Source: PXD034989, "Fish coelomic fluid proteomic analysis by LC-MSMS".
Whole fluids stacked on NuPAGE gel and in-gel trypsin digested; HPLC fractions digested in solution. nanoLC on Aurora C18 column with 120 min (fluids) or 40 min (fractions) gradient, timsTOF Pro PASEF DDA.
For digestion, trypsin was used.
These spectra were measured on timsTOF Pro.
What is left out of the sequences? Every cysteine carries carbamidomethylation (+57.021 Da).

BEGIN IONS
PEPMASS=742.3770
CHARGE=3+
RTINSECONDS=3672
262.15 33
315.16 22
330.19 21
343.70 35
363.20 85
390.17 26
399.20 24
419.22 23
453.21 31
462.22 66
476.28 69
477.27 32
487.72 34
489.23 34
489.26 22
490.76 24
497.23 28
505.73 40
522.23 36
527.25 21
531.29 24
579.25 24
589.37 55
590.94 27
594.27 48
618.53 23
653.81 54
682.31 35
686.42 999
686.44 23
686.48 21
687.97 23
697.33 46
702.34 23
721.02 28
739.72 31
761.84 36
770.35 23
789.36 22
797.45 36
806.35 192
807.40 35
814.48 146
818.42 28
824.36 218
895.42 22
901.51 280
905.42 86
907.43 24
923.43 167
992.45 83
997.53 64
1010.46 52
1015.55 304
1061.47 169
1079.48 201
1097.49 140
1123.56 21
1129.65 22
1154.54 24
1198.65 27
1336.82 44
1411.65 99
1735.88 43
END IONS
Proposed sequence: HPLMDETVSSINSQPLITSR [firm]
Modified residues: none
Molecular formula: C94H157N27O33S
Calculated mass: 2224.1158 Da
Intensity explained: 76%
Precursor neutral mass: 2224.109 Da
Marked peaks: 262.15 = y2; 330.19 = b3-H2O; 363.20 = y3; 453.21 = b8-H2O²⁺; 462.22 = b8²⁺; 476.28 = y4; 505.73 = b9²⁺; 589.37 = y5; 594.27 = b5; 653.81 = b12-H2O²⁺; 686.42 = y6; 761.84 = b14-NH3²⁺; 770.35 = b14²⁺; 797.45 = y7-NH3; 806.35 = b7-H2O; 814.48 = y7; 824.36 = b7; 901.51 = y8; 905.42 = b8-H2O; 923.43 = b8; 992.45 = b9-H2O; 997.53 = y9-H2O; 1010.46 = b9; 1015.55 = y9; 1079.48 = b10-H2O; 1097.49 = b10; 1411.65 = b13